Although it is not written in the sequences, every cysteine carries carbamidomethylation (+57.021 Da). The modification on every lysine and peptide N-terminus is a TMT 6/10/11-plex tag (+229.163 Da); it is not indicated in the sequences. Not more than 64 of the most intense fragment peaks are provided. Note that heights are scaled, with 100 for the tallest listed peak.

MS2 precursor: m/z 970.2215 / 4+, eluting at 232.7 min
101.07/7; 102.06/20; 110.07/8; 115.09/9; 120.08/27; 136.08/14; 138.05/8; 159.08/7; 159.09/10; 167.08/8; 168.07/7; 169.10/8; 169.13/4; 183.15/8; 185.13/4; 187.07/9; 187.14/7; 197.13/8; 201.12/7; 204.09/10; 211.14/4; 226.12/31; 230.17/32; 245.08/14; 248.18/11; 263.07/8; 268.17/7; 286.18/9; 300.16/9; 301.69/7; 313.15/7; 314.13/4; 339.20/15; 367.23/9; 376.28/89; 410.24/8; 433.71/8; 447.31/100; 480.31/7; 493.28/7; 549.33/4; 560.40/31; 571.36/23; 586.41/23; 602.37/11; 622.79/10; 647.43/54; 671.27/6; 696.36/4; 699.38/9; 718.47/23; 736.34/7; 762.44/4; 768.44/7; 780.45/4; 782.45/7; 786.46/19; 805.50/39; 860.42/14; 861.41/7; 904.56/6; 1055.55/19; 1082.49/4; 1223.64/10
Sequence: HLS(ph)NVSSTGSIDM(ox)VDS(ph)PQLATLADEVSASLAK, probability 20% / HLSNVSSTGS(ph)IDM(ox)VDS(ph)PQLATLADEVSASLAK, probability 15% / HLSNVSSTGSIDM(ox)VDS(ph)PQLAT(ph)LADEVSASLAK, probability 10% / HLS(ph)NVSS(ph)TGSIDM(ox)VDSPQLATLADEVSASLAK, probability 5%
These differ only in where the modification sits.
Observed mass: 3876.857 Da
Ion assignments under the best match: 101.07 = immonium Q, 102.06 = immonium E, 110.07 = immonium H, 159.08 = TG internal, 185.13 = LA internal, 187.07 = AD internal, 201.12 = SI internal, 226.12 = PQ internal, 230.17 = cleaved tag, 245.08 = DE internal, 263.07 = DM(ox) internal, 268.17 = LAT-H2O internal, 286.18 = LAT internal, 300.16 = LAD internal, 339.20 = PQL internal, 367.23 = b1, 376.28 = y1, 410.24 = PQLA internal, 447.31 = y2, 480.31 = b2, 549.33 = b3-H3PO4, 560.40 = y3, 647.43 = y4, 718.47 = y5, 762.44 = b5-H3PO4, 805.50 = y6, 860.42 = b5, 904.56 = y7

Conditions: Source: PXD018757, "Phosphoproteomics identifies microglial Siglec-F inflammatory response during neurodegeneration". The sample material stems from Mus musculus. Phosphoproteomics of mouse models of neurodegeneration (CK-p25, 5XFAD, Tau P301S) in hippocampus and cortex, compared with wild-type or control mice. TMT-multiplexed peptides were enriched for phosphotyrosine, MAPK/CDK substrate motifs or global phosphopeptides. Sample details: method: TMT labelled, phosphopeptide enrichment, LC-MS/MS. Digestion protease: trypsin. Method used for fragmentation: HCD.